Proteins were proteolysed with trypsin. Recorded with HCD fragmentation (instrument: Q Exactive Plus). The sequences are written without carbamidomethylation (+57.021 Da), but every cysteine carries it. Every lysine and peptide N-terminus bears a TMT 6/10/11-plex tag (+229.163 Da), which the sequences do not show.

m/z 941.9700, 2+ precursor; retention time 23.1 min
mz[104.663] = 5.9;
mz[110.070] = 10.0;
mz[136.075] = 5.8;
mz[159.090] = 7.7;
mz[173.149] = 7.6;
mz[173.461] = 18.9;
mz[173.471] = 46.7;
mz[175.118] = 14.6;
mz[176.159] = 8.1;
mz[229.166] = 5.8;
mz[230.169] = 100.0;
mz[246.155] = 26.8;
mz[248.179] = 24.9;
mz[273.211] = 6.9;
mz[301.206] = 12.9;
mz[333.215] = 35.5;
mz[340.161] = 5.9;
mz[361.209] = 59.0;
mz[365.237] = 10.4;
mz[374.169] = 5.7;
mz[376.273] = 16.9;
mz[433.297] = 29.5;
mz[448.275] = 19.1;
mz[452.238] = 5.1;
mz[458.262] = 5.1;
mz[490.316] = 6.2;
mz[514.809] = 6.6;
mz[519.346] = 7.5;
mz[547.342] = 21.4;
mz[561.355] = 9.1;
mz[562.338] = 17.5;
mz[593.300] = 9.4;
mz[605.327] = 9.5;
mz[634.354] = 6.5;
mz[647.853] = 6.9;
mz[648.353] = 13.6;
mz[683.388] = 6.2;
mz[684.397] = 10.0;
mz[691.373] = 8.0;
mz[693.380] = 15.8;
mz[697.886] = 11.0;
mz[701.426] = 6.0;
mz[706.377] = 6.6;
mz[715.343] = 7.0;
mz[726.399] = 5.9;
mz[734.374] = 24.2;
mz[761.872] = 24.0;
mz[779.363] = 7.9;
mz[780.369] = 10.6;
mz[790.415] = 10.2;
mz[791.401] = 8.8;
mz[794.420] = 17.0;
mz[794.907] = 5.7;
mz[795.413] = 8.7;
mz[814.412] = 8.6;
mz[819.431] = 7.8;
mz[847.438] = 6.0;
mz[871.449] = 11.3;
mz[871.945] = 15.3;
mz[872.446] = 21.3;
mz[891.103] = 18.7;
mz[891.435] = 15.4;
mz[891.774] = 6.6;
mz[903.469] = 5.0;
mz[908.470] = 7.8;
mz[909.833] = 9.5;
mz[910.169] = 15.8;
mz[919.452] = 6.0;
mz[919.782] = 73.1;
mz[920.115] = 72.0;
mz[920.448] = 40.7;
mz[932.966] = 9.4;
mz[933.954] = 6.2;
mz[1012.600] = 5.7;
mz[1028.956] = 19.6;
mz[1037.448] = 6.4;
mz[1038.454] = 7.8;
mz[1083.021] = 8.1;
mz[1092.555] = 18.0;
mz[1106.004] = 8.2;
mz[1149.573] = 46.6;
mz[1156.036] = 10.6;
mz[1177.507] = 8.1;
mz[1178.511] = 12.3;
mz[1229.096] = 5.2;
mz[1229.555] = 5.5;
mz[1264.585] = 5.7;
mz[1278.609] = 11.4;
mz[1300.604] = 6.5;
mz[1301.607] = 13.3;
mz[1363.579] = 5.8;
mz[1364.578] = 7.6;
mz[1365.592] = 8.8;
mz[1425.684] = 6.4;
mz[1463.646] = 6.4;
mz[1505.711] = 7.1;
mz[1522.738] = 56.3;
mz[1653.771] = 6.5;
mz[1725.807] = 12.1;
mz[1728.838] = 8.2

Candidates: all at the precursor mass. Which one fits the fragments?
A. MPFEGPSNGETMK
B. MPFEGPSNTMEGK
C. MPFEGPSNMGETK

Option B, MPFEGPSNTMEGK.

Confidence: 99%
Identified fragments:
mz,ion
230.17,whole tag
333.22,a(1)
361.21,b(1)
374.17,internal PFE
376.27,y(1)
433.30,y(2)
458.26,b(2)
562.34,y(3)
605.33,b(3)
693.38,y(4)
706.38,a(4)
734.37,b(4)
761.87,y(12)^2
791.40,b(5)
794.42,y(5)
891.44,y(6)-NH3
908.47,y(6)
932.97,precursor-H2O^2
1092.56,y(8)
1149.57,y(9)
1278.61,y(10)
1425.68,y(11)
1505.71,y(12)-NH3
1522.74,y(12)